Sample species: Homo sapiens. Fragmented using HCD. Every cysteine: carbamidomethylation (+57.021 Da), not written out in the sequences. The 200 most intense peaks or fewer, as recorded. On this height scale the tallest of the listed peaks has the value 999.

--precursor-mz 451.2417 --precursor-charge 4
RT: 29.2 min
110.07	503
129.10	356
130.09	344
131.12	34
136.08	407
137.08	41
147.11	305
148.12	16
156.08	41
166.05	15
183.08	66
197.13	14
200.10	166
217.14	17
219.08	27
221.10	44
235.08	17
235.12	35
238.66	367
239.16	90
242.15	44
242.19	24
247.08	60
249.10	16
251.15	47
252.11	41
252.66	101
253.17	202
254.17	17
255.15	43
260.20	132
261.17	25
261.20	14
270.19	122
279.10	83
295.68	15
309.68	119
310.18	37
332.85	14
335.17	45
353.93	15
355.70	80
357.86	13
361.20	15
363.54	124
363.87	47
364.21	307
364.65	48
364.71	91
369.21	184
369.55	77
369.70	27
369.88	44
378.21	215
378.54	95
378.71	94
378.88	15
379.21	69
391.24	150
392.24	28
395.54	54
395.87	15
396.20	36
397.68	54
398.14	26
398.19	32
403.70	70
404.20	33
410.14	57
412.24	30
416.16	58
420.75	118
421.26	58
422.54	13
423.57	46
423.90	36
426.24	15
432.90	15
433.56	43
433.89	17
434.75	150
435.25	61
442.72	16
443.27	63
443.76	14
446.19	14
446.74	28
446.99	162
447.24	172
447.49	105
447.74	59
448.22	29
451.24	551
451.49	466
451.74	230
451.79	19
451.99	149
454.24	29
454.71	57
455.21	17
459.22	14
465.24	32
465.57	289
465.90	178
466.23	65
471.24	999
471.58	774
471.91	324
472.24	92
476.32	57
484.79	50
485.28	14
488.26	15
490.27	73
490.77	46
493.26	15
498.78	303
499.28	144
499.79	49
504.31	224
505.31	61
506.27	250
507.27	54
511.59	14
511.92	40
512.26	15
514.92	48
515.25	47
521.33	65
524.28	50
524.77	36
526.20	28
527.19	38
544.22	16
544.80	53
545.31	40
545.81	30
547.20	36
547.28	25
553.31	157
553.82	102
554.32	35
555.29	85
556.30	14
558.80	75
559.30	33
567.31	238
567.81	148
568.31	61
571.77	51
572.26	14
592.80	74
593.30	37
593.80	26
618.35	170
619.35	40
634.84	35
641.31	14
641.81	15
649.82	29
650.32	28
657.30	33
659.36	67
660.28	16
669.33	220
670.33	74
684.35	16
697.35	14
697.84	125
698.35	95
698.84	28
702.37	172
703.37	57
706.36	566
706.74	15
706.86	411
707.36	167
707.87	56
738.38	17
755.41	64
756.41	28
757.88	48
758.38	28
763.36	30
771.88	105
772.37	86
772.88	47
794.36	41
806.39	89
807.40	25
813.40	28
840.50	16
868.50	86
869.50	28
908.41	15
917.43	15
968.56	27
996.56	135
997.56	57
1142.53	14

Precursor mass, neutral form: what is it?
1800.938 Da, found by subtracting 1.00728 from the m/z and multiplying the difference by 4.

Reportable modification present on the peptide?
No, none.

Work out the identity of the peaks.
147.11 y1 +K, 260.20 y2 +L, 391.24 y3 +M, 506.27 y4 +D, 669.33 y5 +Y, 335.17 y5^2+, 806.39 y6 +H, 403.70 y6^2+, 524.28 y8^2+ +LQ, 592.80 y9^2+ +H, 395.54 y9^3+, 649.82 y10^2+ +N, 433.56 y10^3+, 511.59 y12^3+ +PH, 270.19 b2 +LR, 504.31 b4 +PH, 252.66 b4^2+, 618.35 b5 +N, 309.68 b5^2+, 755.41 b6 +H, 378.21 b6^2+, 868.50 b7 +L, 434.75 b7^2+, 996.56 b8 +Q, 498.78 b8^2+, 332.85 b8^3+, 567.31 b9^2+ +H, 432.90 b10^3+ +Y, 706.36 b11^2+ +D, 471.24 b11^3+, 771.88 b12^2+ +M, 514.92 b12^3+, 129.10 y1-18, 130.09 y1-17, 242.19 y2-18, 488.26 y4-18, 917.43 y7-17, 459.22 y7-17^2+, 641.31 y10-17^2+, 757.88 y12-18^2+, 253.17 b2-17, 738.38 b6-17, 369.70 b6-17^2+, 426.24 b7-17^2+, 490.27 b8-17^2+, 558.80 b9-17^2+, 697.35 b11-18^2+, 697.84 b11-17^2+, 763.36 b12-17^2+, 840.50 a7, 968.56 a8, 446.74 p-18^4+, 446.99 p-17^4+, 451.24 p^4+, 219.08 int(DM-28), 235.12 int(PH), 242.15 int(LQ), 247.08 int(DM), 251.15 int(HL), 252.11 int(HN), 279.10 int(YD), 379.21 int(HLQ), 410.14 int(YDM), 493.26 int(NHLQ), 544.22 int(QHYD), 547.20 int(HYDM), 110.07 imm(H), 136.08 imm(Y), 137.08 imm(Y) 13C, 148.12 y1 13C, 254.17 b2-17 13C, 310.18 b5^2+ 13C, 378.71 b6^2+ 13C, 392.24 y3 13C, 395.87 y9^3+ 13C, 404.20 y6^2+ 13C, 433.89 y10^3+ 13C, 435.25 b7^2+ 13C, 447.24 p-17^4+ 13C, 447.49 p-17^4+ 13C2, 447.74 p-17^4+ 13C3, 451.49 p^4+ 13C, 451.74 p^4+ 13C2, 451.99 p^4+ 13C3, 471.58 b11^3+ 13C, 471.91 b11^3+ 13C2, 472.24 b11^3+ 13C3, 490.77 b8-17^2+ 13C, 499.28 b8^2+ 13C, 499.79 b8^2+ 13C2, 505.31 b4 13C, 507.27 y4 13C, 515.25 b12^3+ 13C, 559.30 b9-17^2+ 13C, 567.81 b9^2+ 13C, 568.31 b9^2+ 13C2, 593.30 y9^2+ 13C, 593.80 y9^2+ 13C2, 641.81 y10-17^2+ 13C, 650.32 y10^2+ 13C, 670.33 y5 13C, 698.35 b11-17^2+ 13C, 698.84 b11-17^2+ 13C2, 706.86 b11^2+ 13C, 707.36 b11^2+ 13C2, 756.41 b6 13C, 758.38 y12-18^2+ 13C, 807.40 y6 13C, 869.50 b7 13C, 997.56 b8 13C

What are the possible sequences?
1. LRPHNHLQHYDMLK (confident)

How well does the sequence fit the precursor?
The deviation from the calculated m/z of 451.2374 is +9.5 ppm.

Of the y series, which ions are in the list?
y1, y2, y3, y4, y5, y6, y8, y9, y10 and y12.

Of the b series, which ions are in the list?
b2, b4, b5, b6, b7, b8, b9, b10, b11 and b12.

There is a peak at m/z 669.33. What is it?
m/z 669.33 = y5; the last 5 residues (YDMLK), charge 1+.